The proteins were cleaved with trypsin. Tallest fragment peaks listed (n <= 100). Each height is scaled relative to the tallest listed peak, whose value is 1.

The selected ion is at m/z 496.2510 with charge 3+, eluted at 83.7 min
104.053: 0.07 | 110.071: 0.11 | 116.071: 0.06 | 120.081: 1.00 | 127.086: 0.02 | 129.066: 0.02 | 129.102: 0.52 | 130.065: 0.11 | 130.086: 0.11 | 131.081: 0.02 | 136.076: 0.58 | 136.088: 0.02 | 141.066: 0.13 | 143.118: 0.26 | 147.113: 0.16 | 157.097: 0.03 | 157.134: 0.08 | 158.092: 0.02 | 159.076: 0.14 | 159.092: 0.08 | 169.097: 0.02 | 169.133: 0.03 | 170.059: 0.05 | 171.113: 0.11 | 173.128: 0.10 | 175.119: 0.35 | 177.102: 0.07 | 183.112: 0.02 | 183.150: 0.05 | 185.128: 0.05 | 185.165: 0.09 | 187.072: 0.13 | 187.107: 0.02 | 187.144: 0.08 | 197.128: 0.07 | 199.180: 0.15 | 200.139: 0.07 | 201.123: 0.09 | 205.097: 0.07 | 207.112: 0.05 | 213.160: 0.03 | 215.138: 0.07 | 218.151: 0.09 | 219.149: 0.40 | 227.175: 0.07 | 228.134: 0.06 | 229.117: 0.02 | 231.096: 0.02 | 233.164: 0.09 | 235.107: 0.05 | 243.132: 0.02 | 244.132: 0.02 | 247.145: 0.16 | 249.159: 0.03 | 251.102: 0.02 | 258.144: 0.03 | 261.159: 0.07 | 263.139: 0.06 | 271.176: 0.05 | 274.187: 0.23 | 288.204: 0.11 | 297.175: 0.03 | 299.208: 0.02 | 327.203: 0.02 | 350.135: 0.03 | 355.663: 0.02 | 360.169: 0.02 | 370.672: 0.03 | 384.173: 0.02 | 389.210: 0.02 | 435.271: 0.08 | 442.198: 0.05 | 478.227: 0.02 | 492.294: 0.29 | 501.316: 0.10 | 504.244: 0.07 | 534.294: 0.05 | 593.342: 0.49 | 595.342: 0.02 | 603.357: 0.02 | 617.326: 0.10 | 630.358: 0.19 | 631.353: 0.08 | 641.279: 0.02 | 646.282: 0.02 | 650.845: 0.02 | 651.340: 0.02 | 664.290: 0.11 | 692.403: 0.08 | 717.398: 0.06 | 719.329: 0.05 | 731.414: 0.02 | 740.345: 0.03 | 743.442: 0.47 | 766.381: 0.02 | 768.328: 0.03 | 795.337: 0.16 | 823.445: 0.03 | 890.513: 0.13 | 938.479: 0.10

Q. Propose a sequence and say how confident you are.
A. ADYAKDMVTGFIR - 99%

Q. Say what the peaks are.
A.
* 104.053 = imm(M)
* 120.081 = imm(F)
* 136.076 = imm(Y)
* 158.092 = y1-NH3
* 159.076 = a2
* 175.119 = y1
* 187.072 = b2
* 258.144 = internal VTG
* 271.176 = y2-NH3
* 288.204 = y2
* 297.175 = y5(2+)
* 350.135 = b3
* 435.271 = y3
* 478.227 = internal DYAK
* 492.294 = y4
* 593.342 = y5
* 646.282 = b6-H2O
* 650.845 = y11(2+)
* 651.340 = y11(2+) isotope
* 664.290 = b6
* 692.403 = y6
* 795.337 = b7
* 823.445 = y7
* 938.479 = y8

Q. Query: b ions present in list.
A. b2, b3, b6 and b7.

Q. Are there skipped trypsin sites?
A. After K5; 1 in total.

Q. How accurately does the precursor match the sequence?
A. The calculated value is m/z 496.2501, and the resulting error is +1.7 ppm.